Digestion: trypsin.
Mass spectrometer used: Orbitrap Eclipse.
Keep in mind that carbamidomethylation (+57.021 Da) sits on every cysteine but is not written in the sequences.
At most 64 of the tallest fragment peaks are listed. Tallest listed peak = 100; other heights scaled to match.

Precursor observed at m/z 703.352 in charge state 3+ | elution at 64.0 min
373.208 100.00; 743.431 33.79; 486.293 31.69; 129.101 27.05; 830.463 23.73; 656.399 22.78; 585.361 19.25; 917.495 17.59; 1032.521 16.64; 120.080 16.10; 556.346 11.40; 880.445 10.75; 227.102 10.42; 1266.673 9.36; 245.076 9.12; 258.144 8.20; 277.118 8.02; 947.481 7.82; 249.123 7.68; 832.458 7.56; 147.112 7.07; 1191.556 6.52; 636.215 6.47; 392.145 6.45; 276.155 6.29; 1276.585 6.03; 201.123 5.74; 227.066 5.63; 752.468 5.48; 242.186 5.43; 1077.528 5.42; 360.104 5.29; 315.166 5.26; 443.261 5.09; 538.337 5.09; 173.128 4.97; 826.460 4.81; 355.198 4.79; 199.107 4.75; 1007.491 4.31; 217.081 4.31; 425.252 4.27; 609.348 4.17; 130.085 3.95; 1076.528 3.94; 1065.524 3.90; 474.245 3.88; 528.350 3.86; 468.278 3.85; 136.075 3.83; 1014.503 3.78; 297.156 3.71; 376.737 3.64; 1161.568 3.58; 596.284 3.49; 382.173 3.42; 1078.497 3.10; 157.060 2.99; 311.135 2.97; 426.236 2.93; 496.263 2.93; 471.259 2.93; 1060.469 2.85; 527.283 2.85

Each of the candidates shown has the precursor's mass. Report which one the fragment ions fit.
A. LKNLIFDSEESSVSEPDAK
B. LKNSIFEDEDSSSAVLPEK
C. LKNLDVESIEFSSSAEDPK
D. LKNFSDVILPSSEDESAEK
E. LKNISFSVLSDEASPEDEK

The answer is B, LKNSIFEDEDSSSAVLPEK. Matched b and y ions by option: 2 for A, 21 for B, 2 for C, 6 for D and 4 for E.

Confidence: 99%
Fragment assignments:
120.080 Imm-F
129.101 y1-18
130.085 y1-17
147.112 y1
173.128 internal SI-28
199.107 internal PE-28
201.123 internal SI
217.081 internal ED-28
227.066 internal ED-18
227.102 internal PE
242.186 b2
245.076 internal ED
249.123 internal FE-28
258.144 y2-18
276.155 y2
277.118 internal FE
297.156 internal NSI-18
315.166 internal NSI
355.198 y3-18
360.104 internal DED
373.208 y3
392.145 internal FED
425.252 b4-18
426.236 b4-17
443.261 b4
468.278 y4-18
474.245 b8(2+)
486.293 y4
528.350 a5
538.337 b5-18
556.346 b5
585.361 y5
596.284 b10(2+)
656.399 y6
743.431 y7
830.463 y8
832.458 b7
917.495 y9
947.481 b8
1014.503 y10-18
1032.521 y10
1076.528 b9
1161.568 y11
1191.556 b10
1276.585 y12